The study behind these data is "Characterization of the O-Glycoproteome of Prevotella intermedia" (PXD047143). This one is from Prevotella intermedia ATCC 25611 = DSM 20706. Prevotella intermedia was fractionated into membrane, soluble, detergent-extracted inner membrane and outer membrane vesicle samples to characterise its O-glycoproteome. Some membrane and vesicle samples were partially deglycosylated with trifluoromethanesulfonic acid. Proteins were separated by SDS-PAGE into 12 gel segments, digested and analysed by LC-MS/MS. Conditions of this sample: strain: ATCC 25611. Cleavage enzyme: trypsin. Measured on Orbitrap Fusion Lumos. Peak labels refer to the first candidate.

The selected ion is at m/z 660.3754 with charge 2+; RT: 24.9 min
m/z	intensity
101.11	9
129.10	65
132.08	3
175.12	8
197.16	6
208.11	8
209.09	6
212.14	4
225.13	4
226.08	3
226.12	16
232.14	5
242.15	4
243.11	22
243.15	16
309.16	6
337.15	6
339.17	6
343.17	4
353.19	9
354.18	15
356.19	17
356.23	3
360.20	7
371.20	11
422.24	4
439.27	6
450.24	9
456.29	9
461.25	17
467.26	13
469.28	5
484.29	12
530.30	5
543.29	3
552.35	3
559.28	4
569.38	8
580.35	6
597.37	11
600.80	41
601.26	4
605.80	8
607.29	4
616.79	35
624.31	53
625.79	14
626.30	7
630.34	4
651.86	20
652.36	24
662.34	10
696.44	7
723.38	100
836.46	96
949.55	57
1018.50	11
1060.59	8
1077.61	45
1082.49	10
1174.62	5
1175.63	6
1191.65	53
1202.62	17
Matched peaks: 175.12 y1 +R, 232.14 y2 +G, 360.20 y3 +Q, 461.25 y4 +T, 624.31 y5 +Y, 723.38 y6 +V, 836.46 y7 +I, 949.55 y8 +L, 1077.61 y9 +Q, 1191.65 y10 +N, 243.15 b2 +KN, 371.20 b3 +Q, 484.29 b4 +L, 597.37 b5 +I, 696.44 b6 +V, 343.17 y3-NH3, 607.29 y5-NH3, 1060.59 y9-NH3, 530.30 y9-H2O^2+, 1174.62 y10-NH3, 225.13 b2-H2O, 226.12 b2-NH3, 353.19 b3-H2O, 354.18 b3-NH3, 467.26 b4-NH3, 580.35 b5-NH3, 101.11 a1, 456.29 a4, 569.38 a5, 651.86 precursor-NH3^2+, 242.15 internal QL, 243.11 internal NQ, 356.19 internal NQL, 469.28 internal NQLI, 652.36 precursor-NH3^2+ isotope, 1175.63 y10-NH3 isotope
Shortlist: {"KNQLIVYTQGR": "confident"}
PTMs: none | Formula: C58H98N18O17